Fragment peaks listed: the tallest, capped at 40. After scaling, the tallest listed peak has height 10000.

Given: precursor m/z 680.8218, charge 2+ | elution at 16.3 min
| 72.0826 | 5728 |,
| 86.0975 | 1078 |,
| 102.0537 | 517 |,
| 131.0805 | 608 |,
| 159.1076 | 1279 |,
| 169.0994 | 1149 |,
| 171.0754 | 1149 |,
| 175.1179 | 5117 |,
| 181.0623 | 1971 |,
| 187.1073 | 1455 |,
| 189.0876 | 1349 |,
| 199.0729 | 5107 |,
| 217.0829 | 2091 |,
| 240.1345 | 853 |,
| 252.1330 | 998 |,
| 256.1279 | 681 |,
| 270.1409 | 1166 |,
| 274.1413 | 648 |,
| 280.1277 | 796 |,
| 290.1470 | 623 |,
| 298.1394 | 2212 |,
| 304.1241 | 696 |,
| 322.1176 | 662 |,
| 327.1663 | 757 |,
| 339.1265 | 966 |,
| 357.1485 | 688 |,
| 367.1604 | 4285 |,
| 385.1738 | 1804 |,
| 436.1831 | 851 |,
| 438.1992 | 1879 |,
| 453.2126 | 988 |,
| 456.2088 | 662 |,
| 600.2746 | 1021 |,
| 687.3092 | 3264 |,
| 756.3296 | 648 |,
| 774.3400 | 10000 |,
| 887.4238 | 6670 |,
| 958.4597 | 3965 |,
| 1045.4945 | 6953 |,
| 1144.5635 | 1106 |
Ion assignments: 175.1179 (y1) | 290.1470 (y2) | 453.2126 (y3) | 600.2746 (y4) | 687.3092 (y5) | 774.3400 (y6) | 887.4238 (y7) | 958.4597 (y8) | 1045.4945 (y9) | 1144.5635 (y10) | 217.0829 (b2) | 436.1831 (y3-NH3) | 756.3296 (y6-H2O) | 199.0729 (b2-H2O) | 298.1394 (b3-H2O) | 385.1738 (b4-H2O) | 456.2088 (b5-H2O) | 102.0537 (a1) | 189.0876 (a2) | 169.0994 (int SV-H2O) | 187.1073 (int SV) | 256.1279 (int SVS-H2O) | 274.1413 (int SVS) | 72.0826 (immonium V) | 86.0975 (immonium L/I)
Top hit: ESVSALSSFYDR
Confidence: confident
Formula: C59H89N15O22
Precursor mass error: -1.2 ppm
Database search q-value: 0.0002
Cleavage: one end was not made by the enzyme
Stretches of unproven order: E1-S2

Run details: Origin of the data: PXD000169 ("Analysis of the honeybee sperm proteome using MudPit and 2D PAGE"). The analysed material came from Apis mellifera. Conditions of this sample: material: sperm; time: adult male, 2-3 weeks after emergence; method: MudPIT, strong cation exchange then C18, Agilent QTOF. For digestion, trypsin was used.